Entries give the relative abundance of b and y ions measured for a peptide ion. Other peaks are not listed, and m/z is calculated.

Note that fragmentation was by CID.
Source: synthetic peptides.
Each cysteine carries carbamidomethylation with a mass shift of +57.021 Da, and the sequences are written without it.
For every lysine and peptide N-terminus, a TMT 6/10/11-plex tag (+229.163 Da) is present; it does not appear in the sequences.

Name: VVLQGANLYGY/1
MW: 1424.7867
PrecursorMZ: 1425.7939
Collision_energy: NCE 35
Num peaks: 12
428.307 80 b2
541.391 130 b3
669.450 290 b4
726.471 160 b5
797.508 260 b6
885.410 20 y8
911.551 559 b7
998.494 30 y9
1024.635 919 b8
1097.563 20 y10
1187.699 999 b9
1244.720 350 b10

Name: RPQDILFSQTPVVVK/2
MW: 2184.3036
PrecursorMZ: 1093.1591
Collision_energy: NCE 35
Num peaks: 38
376.276 450 y1
386.271 130 b1
475.344 310 y2
500.324 20 y7 2+
543.840 60 y8 2+
574.413 250 y3
593.843 20 b8 2+
611.383 70 b3
657.872 40 b9 2+
673.481 60 y4
708.396 120 b10 2+
726.410 999 b4
730.458 20 y11 2+
756.922 50 b11 2+
770.534 559 y5
787.971 10 y12 2+
806.456 310 b12 2+
839.494 110 b5
855.991 200 b13 2+
871.581 180 y6
900.527 30 y14 2+
905.525 150 b14 2+
952.578 130 b6
999.640 80 y7
1086.672 10 y8
1099.646 70 b7
1186.678 60 b8
1233.740 110 y9
1314.737 190 b9
1346.824 140 y10
1415.784 330 b10
1459.909 809 y11
1512.837 20 b11
1574.936 50 y12
1611.906 240 b12
1710.974 240 b13
1800.047 180 y14
1810.042 509 b14

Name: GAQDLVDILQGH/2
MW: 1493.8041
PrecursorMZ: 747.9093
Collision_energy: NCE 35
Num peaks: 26
213.098 50 y2
287.192 20 b1
341.157 130 y3
341.680 20 y6 2+
358.229 40 b2
391.214 10 y7 2+
454.241 170 y4
486.287 50 b3
505.269 10 y9 2+
567.325 400 y5
569.299 30 y10 2+
601.314 450 b4
604.817 30 y11 2+
682.352 410 y6
714.398 290 b5
781.420 50 y7
813.467 270 b6
894.504 180 y8
928.494 999 b7
1009.531 20 y9
1041.578 569 b8
1137.590 20 y10
1154.662 500 b9
1208.627 20 y11
1282.720 470 b10
1339.742 480 b11

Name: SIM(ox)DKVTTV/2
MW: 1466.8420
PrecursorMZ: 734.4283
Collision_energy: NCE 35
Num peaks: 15
317.202 60 b1
430.286 60 b2
525.307 130 b5 2+
574.841 509 b6 2+
576.331 20 y8 2+
577.322 40 b3
625.365 430 b7 2+
675.889 999 b8 2+
692.349 619 b4
776.508 799 y5
891.535 60 y6
1038.570 60 y7
1049.607 10 b5
1151.654 40 y8
1249.723 60 b7

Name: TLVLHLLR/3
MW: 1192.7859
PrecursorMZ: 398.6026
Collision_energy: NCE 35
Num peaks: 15
175.119 210 y1
269.677 999 y4 2+
288.203 300 y2
326.219 370 y5 2+
331.218 20 b1
375.753 90 y6 2+
401.287 40 y3
432.295 10 y7 2+
444.302 290 b2
453.802 160 b6 2+
510.344 30 b7 2+
538.346 739 y4
543.370 839 b3
651.430 150 y5
656.454 849 b4

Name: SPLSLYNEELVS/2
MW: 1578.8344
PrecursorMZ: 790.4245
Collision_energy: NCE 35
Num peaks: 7
527.339 999 b3
690.330 500 y6
727.455 999 b5
890.518 999 b6
1262.647 999 b9
1263.647 999 y11
1375.731 500 b10

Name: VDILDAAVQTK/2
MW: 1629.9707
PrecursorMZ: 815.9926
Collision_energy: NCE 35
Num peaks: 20
329.239 80 b1
376.276 110 y1
444.266 599 b2
477.323 180 y2
557.350 230 b3
605.382 260 y3
670.434 200 b4
704.450 220 y4
775.488 200 y5
785.461 999 b5
846.525 819 y6
856.498 230 b6
927.535 340 b7
961.552 310 y7
1026.603 220 b8
1074.636 290 y8
1154.662 120 b9
1187.720 330 y9
1255.710 40 b10
1302.747 190 y10

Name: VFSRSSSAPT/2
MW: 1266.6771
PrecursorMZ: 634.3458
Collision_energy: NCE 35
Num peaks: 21
217.118 400 y2
288.155 40 y3
329.239 380 b1
396.696 20 y8 2+
403.740 90 b5 2+
447.256 90 b6 2+
462.219 20 y5
470.230 10 y9 2+
476.307 310 b2
490.772 589 b7 2+
526.290 999 b8 2+
563.339 90 b3
574.817 909 b9 2+
705.353 40 y7
719.440 70 b4
792.385 190 y8
806.472 20 b5
893.504 40 b6
939.453 869 y9
980.536 130 b7
1051.573 669 b8

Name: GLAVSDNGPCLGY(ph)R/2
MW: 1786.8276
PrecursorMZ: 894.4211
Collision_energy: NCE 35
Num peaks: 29
287.192 40 b1
400.276 120 b2
418.149 20 y2
471.313 470 b3
475.170 50 y3
566.218 10 y9 2+
570.381 160 b4
588.254 50 y4
609.734 10 y10 2+
657.413 50 b5
659.268 10 y11 2+
748.285 50 y5
751.329 10 y13 2+
772.440 589 b6
845.338 999 y6
886.483 430 b7
902.359 60 y7
943.505 70 b8
1016.402 470 y8
1040.557 10 b9
1131.429 50 y9
1200.588 60 b10
1218.461 130 y10
1313.672 70 b11
1317.529 70 y11
1370.694 20 b12
1388.566 60 y12
1501.651 20 y13
1613.723 40 b13

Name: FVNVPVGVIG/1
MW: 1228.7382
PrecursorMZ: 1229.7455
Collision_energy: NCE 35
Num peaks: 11
377.239 70 b1
476.307 110 b2
541.334 40 y6
590.350 599 b3
640.403 10 y7
689.418 999 b4
786.471 40 b5
885.540 200 b6
942.561 200 b7
1041.629 609 b8
1154.714 549 b9

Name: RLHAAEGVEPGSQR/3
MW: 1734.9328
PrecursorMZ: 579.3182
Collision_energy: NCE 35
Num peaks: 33
175.119 20 y1
272.646 30 y5 2+
303.178 20 y2
318.711 60 b3 2+
354.229 70 b4 2+
386.271 20 b1
390.210 150 y3
447.231 50 y4
454.269 370 b6 2+
482.780 310 b7 2+
499.355 20 b2
515.252 10 y10 2+
532.314 290 b8 2+
544.284 759 y5
550.770 10 y11 2+
596.835 999 b9 2+
619.300 40 y12 2+
636.414 30 b3
645.362 20 b10 2+
673.326 160 y6
675.842 20 y13 2+
707.451 10 b4
717.389 30 b12 2+
772.395 80 y7
778.489 10 b5
781.418 120 b13 2+
829.416 170 y8
958.459 50 y9
964.553 10 b7
1029.496 40 y10
1063.621 20 b8
1100.533 20 y11
1192.664 20 b9

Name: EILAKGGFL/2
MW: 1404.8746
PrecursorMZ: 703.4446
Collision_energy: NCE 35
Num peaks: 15
359.213 440 b1
472.297 370 b2
507.342 589 b5 2+
524.342 20 y8 2+
535.852 260 b6 2+
564.363 649 b7 2+
585.381 410 b3
637.897 999 b8 2+
656.418 240 b4
750.471 300 y5
821.508 539 y6
934.592 599 y7
1013.676 10 b5
1047.676 480 y8
1127.719 10 b7

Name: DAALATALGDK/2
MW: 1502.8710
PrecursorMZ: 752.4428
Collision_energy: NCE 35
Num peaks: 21
345.197 320 b1
376.276 999 y1
416.234 240 b2
417.250 20 y6 2+
487.271 500 b3
491.303 90 y2
548.324 669 y3
600.355 599 b4
661.408 430 y4
671.393 669 b5
732.445 410 y5
772.440 270 b6
833.493 619 y6
843.477 350 b7
904.530 599 y7
956.561 470 b8
1013.583 110 b9
1017.614 340 y8
1088.651 240 y9
1128.610 869 b10
1159.688 350 y10